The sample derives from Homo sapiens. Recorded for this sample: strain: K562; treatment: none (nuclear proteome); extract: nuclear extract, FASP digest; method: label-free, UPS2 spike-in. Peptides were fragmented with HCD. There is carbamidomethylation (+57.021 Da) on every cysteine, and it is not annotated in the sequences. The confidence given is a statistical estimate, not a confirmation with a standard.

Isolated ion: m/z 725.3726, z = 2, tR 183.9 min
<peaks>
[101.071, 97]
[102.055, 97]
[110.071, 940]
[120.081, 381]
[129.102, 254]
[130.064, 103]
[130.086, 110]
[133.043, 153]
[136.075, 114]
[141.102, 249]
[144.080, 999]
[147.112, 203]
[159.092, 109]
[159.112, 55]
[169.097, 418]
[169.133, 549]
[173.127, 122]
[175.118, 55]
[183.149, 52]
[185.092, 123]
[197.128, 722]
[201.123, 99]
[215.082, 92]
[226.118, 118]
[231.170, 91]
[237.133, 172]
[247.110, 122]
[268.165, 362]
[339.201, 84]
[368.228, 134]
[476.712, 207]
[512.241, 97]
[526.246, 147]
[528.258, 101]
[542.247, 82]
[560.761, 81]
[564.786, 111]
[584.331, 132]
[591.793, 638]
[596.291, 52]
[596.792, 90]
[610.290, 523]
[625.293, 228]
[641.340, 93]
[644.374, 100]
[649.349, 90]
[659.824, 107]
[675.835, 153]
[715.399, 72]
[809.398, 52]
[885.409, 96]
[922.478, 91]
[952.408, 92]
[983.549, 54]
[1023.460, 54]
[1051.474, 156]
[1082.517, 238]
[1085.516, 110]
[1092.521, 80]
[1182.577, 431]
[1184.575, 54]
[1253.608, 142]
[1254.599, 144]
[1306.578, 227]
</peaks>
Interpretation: VPAPSIEDICHVL (near certain)
Modified residues: only the fixed ones | Share of listed intensity explained: 58% | Bonds covered: 10 of 12 | Protein's organism: Homo sapiens
Annotation:
m/z 102.055: immonium E
m/z 110.071: immonium H
m/z 133.043: immonium C(cam)
m/z 141.102: int PA-28
m/z 169.097: int PA
m/z 169.133: a2
m/z 173.127: int SI-28
m/z 185.092: int PS
m/z 197.128: b2
m/z 201.123: int SI
m/z 231.170: y2
m/z 237.133: int HV
m/z 268.165: b3
m/z 368.228: y3
m/z 528.258: y4
m/z 542.247: int PSIED
m/z 591.793: y10^2+
m/z 610.290: b11^2+
m/z 641.340: y5
m/z 659.824: b12^2+
m/z 675.835: y12^2+
m/z 809.398: b8
m/z 885.409: y7
m/z 922.478: b9
m/z 1082.517: b10
m/z 1085.516: y9
m/z 1182.577: y10
m/z 1253.608: y11